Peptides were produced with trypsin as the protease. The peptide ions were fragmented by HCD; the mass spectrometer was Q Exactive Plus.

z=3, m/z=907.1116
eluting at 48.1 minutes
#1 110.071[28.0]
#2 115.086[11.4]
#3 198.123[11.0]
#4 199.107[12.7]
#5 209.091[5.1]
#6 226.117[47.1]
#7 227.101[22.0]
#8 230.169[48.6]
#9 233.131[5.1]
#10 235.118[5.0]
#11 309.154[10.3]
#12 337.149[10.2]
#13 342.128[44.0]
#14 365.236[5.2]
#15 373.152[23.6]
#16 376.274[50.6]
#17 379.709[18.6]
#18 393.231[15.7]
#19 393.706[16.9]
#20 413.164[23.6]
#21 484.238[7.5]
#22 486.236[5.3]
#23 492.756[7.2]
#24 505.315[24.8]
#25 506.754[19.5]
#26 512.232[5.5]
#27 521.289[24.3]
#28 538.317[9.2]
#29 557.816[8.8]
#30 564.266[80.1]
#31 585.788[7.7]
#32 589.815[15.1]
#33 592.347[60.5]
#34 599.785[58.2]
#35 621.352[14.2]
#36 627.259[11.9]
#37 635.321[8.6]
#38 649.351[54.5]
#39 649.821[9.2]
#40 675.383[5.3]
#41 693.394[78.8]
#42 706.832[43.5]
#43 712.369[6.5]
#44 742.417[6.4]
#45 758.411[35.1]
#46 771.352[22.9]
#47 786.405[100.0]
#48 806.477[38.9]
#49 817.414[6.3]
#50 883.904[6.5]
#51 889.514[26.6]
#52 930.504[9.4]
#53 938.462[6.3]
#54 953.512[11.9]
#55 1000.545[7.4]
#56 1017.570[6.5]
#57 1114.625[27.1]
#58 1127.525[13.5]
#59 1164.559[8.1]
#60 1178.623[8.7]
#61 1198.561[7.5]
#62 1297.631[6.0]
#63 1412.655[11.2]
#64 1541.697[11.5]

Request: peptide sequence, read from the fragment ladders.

Precursor m/z 907.1116, charge 3+, neutral mass 2718.313 Da.

Reading the y ions from the C-terminus, with water plus a proton (19.018) as the start:
y1 376.274: +357.256 = K(+229.16)
y2 505.315: +129.041 = E
y3 592.347: +87.032 = S
y4 693.394: +101.047 = T
y5 806.477: +113.083 = L/I
y6 953.512: +147.035 = M(+15.99)
y8 1178.623: +225.111 = a mass that would fit P + Q
Last y ion to whole peptide (MH+): 1540.70 = a gap, not read here

b ladder as read from the N-terminus, with a proton (1.007) as the base:
b1 393.231: +392.224 = Y with the terminal +229.16
b2 521.289: +128.058 = Q
b3 649.351: +128.062 = Q
b4 786.405: +137.054 = H
b? 1127.525: +341.120 = a gap, not read here
b? 1198.561: +71.036 = A
b? 1297.631: +99.070 = V
b? 1412.655: +115.024 = D
b? 1541.697: +129.042 = E

So far the sequence reads [TMT6plex]-YQQH<341.120>AVDE<225.111>M[Oxidation]LTSEK[TMT6plex], with masses in place of the unread parts. L = Leu or Ile.

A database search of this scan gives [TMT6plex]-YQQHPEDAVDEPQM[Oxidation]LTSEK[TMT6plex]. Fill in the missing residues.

The gap of 341.120 is PED, calculated 341.122.
The gap of 225.111 is PQ, calculated 225.111.
Calculated mass 2718.321 Da; observed 2718.313 Da.

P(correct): 99%
Ion assignments:
imm H: 110.071
internal-PQ-CO: 198.123
internal-PE-CO: 199.107
internal-PE-H2O: 209.091
internal-PQ: 226.117
internal-PE: 227.101
tag ion: 230.169
internal-HP: 235.118
internal-PED: 342.128
a1: 365.236
internal-PQM[Oxidation]: 373.152
y1: 376.274
b1: 393.231
b4^2: 393.706
internal-PEDA: 413.164
internal-PQM[Oxidation]L: 486.236
y2: 505.315
b6^2: 506.754
internal-PEDAV: 512.232
b2: 521.289
y8-CH4SO^2: 557.816
b7^2: 564.266
y8^2: 589.815
y3: 592.347
b8^2: 599.785
a3: 621.352
internal-PEDAVD: 627.259
b3: 649.351
y4-H2O: 675.383
y4: 693.394
b10^2: 706.832
a4: 758.411
b11^2: 771.352
b4: 786.405
y5: 806.477
b13^2: 883.904
y6-CH4SO: 889.514
y6: 953.512
y7-CH4SO: 1017.570
y8-CH4SO: 1114.625
b7: 1127.525
y8: 1178.623
b8: 1198.561
b9: 1297.631
b10: 1412.655
b11: 1541.697